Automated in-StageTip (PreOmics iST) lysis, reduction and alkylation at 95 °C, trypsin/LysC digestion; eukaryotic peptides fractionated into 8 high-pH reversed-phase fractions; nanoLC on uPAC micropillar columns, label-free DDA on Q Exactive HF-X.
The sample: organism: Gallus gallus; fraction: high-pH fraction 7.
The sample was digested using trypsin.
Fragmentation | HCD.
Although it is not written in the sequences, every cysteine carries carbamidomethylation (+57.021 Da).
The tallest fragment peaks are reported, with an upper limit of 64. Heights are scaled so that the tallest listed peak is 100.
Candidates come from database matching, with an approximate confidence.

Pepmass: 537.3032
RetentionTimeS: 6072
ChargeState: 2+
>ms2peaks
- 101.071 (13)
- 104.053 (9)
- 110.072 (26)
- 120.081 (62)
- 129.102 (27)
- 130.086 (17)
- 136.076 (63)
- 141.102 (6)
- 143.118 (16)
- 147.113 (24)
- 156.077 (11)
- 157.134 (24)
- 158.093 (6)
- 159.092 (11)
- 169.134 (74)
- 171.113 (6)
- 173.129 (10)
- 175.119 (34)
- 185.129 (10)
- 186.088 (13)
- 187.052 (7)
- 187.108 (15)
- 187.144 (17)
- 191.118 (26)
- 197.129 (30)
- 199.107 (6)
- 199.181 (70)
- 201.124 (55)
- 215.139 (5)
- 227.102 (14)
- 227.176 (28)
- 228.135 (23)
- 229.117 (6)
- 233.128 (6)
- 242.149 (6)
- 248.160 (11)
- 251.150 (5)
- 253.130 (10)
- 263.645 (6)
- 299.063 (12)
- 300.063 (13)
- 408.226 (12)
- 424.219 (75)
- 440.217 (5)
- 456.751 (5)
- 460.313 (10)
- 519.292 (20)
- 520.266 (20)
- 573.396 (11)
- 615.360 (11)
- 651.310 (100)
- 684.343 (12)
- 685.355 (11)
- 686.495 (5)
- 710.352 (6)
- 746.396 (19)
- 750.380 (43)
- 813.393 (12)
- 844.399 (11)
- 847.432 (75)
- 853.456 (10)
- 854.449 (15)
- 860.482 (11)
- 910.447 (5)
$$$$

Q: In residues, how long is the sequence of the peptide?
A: The peptide is 10 residues long.

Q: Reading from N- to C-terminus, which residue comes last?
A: Residue: lysine (K).

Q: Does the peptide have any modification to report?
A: The answer is no.

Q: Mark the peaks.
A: 147.113 [y1 +K], 408.226 [y3 +NF], 651.310 [y6 +GAD], 750.380 [y7 +V], 847.432 [y8 +P], 424.219 [y8++], 227.176 [b2 +IL], 129.102 [y1-H2O], 130.086 [y1-NH3], 199.181 [a2], 228.135 [int. VGA], 440.217 [int. PVGAD], 120.081 [immonium F]

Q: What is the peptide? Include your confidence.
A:
  ILPVGADNFK [99%]

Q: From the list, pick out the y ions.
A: y1, y3, y6, y7 and y8.

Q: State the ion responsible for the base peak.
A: For m/z 651.310, the assignment is y6: the last 6 residues (GADNFK), charge 1+.